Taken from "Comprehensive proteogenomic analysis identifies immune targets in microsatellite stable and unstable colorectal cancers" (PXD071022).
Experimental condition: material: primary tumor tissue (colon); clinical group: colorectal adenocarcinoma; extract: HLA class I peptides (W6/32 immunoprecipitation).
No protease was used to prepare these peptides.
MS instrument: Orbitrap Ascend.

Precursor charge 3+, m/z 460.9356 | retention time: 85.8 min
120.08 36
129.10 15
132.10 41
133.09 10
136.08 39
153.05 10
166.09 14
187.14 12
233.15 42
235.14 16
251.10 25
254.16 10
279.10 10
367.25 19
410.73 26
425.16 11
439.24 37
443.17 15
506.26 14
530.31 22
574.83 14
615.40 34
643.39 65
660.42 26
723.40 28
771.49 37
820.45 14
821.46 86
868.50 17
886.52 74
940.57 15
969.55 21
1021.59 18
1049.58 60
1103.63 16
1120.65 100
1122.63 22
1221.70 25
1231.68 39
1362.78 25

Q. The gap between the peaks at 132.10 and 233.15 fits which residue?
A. The difference is 101.05, which corresponds to threonine (T), residue mass 101.05.

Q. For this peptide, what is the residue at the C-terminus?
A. That is leucine or isoleucine (L/I).

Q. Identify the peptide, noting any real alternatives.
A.
1) RPIYIKDYVTL, 99%

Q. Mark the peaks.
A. {"132.10": "y1", "136.08": "Imm-Y", "233.15": "y2", "251.10": "internal DY-CO", "254.16": "b2", "279.10": "internal DY", "367.25": "b3", "506.26": "internal KDYV", "530.31": "b4", "574.83": "b9++", "615.40": "a5", "643.39": "b5", "771.49": "b6", "868.50": "b7-H2O", "886.52": "b7", "1021.59": "a8", "1049.58": "b8", "1231.68": "b10-H2O"}

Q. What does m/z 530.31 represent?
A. Identity of m/z 530.31: b4 - the first 4 residues (RPIY), charge 1+.

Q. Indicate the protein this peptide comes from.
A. Beta-mannosidase (MANBA, O00462), residues 474 to 484.